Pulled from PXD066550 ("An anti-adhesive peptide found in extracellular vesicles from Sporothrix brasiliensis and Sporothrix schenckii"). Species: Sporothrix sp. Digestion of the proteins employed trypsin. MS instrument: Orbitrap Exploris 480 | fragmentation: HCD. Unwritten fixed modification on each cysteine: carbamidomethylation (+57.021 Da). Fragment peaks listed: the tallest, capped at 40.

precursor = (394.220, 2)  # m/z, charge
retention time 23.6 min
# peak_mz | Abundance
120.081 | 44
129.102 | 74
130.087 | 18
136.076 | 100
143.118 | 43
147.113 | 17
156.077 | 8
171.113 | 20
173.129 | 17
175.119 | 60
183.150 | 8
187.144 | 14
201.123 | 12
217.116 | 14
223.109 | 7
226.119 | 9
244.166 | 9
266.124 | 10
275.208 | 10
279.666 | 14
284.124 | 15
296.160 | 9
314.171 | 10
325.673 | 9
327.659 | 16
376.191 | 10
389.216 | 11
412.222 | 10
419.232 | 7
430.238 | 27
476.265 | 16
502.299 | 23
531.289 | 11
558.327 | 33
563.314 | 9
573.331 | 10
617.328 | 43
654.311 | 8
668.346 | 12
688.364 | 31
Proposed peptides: {"VADIVDR": "very likely, 95%"}
Formula: C33H58N10O12
Calculated mass: 786.4236 Da
Intensity explained: 28%
Cleavages seen: 5 of 6
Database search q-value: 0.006
Neutral mass: 786.425 Da
Fragment assignments: y1 at 175.12, y3 at 389.22, y4 at 502.30, y5 at 617.33, y6 at 688.36, b2 at 171.11, a2 at 143.12